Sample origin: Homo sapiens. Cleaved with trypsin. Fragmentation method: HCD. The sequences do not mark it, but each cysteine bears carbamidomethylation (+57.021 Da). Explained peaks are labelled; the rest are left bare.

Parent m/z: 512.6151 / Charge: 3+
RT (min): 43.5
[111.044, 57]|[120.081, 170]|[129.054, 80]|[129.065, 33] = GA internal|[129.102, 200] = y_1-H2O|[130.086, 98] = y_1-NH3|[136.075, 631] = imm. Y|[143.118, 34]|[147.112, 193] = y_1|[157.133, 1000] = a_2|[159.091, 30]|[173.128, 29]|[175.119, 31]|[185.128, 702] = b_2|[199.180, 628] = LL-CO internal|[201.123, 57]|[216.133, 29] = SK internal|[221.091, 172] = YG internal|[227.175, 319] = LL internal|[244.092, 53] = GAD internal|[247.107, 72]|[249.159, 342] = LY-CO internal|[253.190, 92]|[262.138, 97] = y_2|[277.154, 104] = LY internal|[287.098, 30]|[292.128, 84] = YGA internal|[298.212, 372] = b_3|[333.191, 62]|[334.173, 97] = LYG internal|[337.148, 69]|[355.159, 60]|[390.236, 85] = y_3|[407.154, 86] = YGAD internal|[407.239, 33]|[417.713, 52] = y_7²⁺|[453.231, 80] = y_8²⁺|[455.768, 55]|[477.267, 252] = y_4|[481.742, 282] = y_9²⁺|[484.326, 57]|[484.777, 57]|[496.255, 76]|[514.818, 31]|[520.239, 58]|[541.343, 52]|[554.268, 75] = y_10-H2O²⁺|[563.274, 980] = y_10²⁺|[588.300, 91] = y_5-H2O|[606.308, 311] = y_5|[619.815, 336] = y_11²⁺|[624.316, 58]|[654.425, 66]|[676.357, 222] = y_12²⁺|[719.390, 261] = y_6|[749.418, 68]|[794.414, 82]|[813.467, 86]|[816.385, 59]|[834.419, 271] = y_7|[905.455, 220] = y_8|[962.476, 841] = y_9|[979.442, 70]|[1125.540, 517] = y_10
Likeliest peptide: ALLLYGADIESKN[Deamidated]K
Probability correct: 0.99
Monoisotopic mass: 1534.8243 Da | Precursor error: -0.5 ppm | Explained intensity: 85% | Backbone bonds with an ion: 12 of 13 | Precursor neutral mass: 1534.823 Da